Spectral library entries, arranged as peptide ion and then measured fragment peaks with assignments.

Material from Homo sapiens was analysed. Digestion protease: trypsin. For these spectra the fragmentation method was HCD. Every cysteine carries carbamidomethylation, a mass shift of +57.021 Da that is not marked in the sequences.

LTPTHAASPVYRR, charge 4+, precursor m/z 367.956
110.072 93 immonium H
112.088 7 immonium R-NH3
115.087 9
120.081 9
125.108 22
129.103 12
136.076 9 immonium Y
138.067 6
142.123 73
143.082 7
147.113 5
152.107 42
157.109 4 y1-H2O
157.134 5
166.061 5
167.056 5
167.093 9
169.134 24
171.113 48
175.119 57 y1
181.095 14
181.109 10
185.165 6
187.145 100 a2
193.108 4
195.088 14
199.108 22
199.145 5
199.181 13
205.073 6
209.105 28
211.120 6
213.160 9
215.140 45 b2
221.104 10
222.088 6
227.176 14
239.114 39
244.653 6
247.114 8
249.099 4
253.167 8
262.130 6
267.164 8
292.141 7 int. THA-H2O
298.674 7
299.062 6
310.152 11 int. THA
318.158 8 int. PTH-H2O
324.164 6
327.719 10
331.209 20
333.187 5
335.195 5
336.167 6 int. PTH
338.146 5
340.220 9
340.929 4
342.190 12
351.195 10
355.070 7
359.204 6
365.231 5
371.103 5
377.709 15
386.710 15
387.272 6
407.203 4 int. PTHA
413.229 11
422.233 77
424.741 5 y7^2
432.259 7
445.121 6
448.218 6
460.262 13 y8^2
472.277 4
477.258 16 y3-NH3
478.280 20
494.285 10 y3
507.244 6
511.473 4
528.790 7 y9^2
541.808 21
576.325 8 y4-NH3
577.337 6
579.311 6 y10^2
638.364 5
673.379 15 y5-NH3
674.372 11 b7-H2O
690.409 12 y5
692.376 6 b7
745.401 8
760.414 9 y6-NH3
763.408 8
777.442 8 y6
831.447 9 y7-NH3
848.472 10 y7
882.456 5
902.479 10 y8-NH3
919.514 11 y8
P(correct): 0.99

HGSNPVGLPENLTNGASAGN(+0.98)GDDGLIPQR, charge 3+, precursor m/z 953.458
152.630 1
171.495 1
175.118 8 y1
231.097 4
278.978 2
297.564 2
341.144 3 int. PEN
396.161 8 b4
400.230 100 y3
501.962 2
509.991 15
513.313 11 y4
592.283 13 b6
608.306 3 b12^2
626.401 2 y5
649.304 6 b7
683.414 9 y6
706.951 2
724.962 3
726.347 3
734.395 2 a8
735.375 2
744.355 13 b15^2
762.389 53 b8
771.380 3 b16-NH3^2
799.443 3
913.488 4
970.488 12 y9
988.465 3
1049.485 3
1085.513 6 y10
1102.527 8 b11
1142.542 15 y11
1213.580 9 y12
1215.608 9 b12
1300.625 13 y13
1306.087 3
1312.706 2
1317.645 3
1430.711 3 b14
1558.764 3 b16
1770.535 3
2147.493 3
P(correct): 0.99

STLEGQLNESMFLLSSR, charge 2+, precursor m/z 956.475
110.071 4
120.081 9 immonium F
129.066 3
129.102 9
136.075 8
147.112 4
169.060 4
171.076 7 b2-H2O
175.118 18 y1
185.164 3
186.087 10 int. GQ
187.143 7 int. TL-CO
189.086 11 b2
197.128 7 int. TL-H2O
199.180 3
200.102 12
201.122 4 int. LS
215.138 11 int. TL
226.118 4
228.133 3 int. LN
242.149 3 int. QL
243.133 23 int. LE
262.120 4
262.150 21 y2
284.159 50 b3-H2O
297.118 15 int. EGQ-H2O
297.155 6
299.170 10 int. GQL
300.154 9 int. LEG
302.170 9 b3
313.023 7
313.115 3
315.130 12 int. EGQ
317.181 3
329.190 6
349.182 69 y3
365.181 13
375.096 7
390.176 16
398.207 3
403.219 3 a4
410.202 7
413.201 10 b4-H2O
428.212 8 int. LEGQ
431.215 16 b4
443.259 12
452.213 7
462.266 50 y4
467.187 3
470.222 8 b5-H2O
503.260 13
505.262 6
509.991 4
571.319 4
574.292 3
575.350 30 y5
580.269 9
581.260 3
598.284 8 b6-H2O
599.275 4
616.289 12 b6
641.321 4
675.343 8
676.336 7
711.368 3 b7-H2O
722.417 33 y6
727.384 3
729.372 10 b7
773.404 3
777.384 4
853.455 22 y7
867.378 3
872.414 3
880.431 3
925.542 4
940.489 55 y8
947.489 3
972.472 7
1016.982 9
1040.573 7
1045.531 7
1051.522 7 y9-H2O
1069.531 40 y9
1071.528 7
1165.574 3 y10-H2O
1166.556 11 y10-NH3
1169.615 7
1173.587 11
1183.574 100 y10
1186.566 4
1277.594 4
1279.634 4 y11-NH3
1286.665 6
1296.659 75 y11
1411.736 11
1424.714 14 y12
1464.719 8 y13-NH3
1481.738 49 y13
1524.842 7
1610.792 14 y14
P(correct): 0.99

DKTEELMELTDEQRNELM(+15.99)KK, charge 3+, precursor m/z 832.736
124.667 1
129.102 65 y1-H2O
130.086 9 y1-NH3
136.075 12
139.086 2
147.113 16 y1
149.685 1
151.430 1
152.604 1
167.081 2
175.119 2
180.655 2
184.107 8
198.123 4
199.106 1
209.075 2
209.092 25
212.138 3
226.083 3 int. NE-H2O
226.119 100 b2-H2O
227.102 4 b2-NH3
231.096 3 int. TE
235.143 10
240.132 2
243.109 2
244.092 2 int. NE
244.129 65 b2
258.144 2
263.138 11
275.208 5 y2
276.137 5 int. M(+15.99)K
283.139 13
293.114 2
294.952 8
309.155 3
327.166 11 b3-H2O
345.178 19 b3
355.072 2
360.141 4 int. TEE
381.902 2
422.243 2 y3
456.210 14 b4-H2O
473.220 2
474.221 15 b4
475.217 2
506.226 3
518.292 3
535.327 9 y4
557.256 3
570.217 4
585.247 8 b5-H2O
596.310 11 y9^2
603.262 14 b5
624.266 4
633.310 3
641.288 3
669.287 9
670.289 12
698.337 4 b6-H2O
704.346 3 y11^2
716.341 9 b6
752.363 3
788.406 3
794.389 9 y19^3
806.065 4
811.401 12 precursor-CH4SO^3
821.064 3
825.414 9 y13^2
826.407 4
826.728 19 precursor-H2O^3
847.385 11 b7
890.927 15 y14^2
915.485 3
947.471 12 y15^2
948.464 14
976.433 3 b8
994.484 38
995.487 46
1012.000 19 y16^2
1012.489 13
1045.021 3
1068.025 3
1076.521 17 y17^2
1077.534 18
1095.041 13 y18-CH4SO^2
1118.028 12 y18-H2O^2
1119.030 13
1122.469 3
1127.041 47 y18^2
1127.286 5
1158.563 4
1175.550 4 b19^2
1177.048 3
1272.580 4
1306.600 3
P(correct): 0.99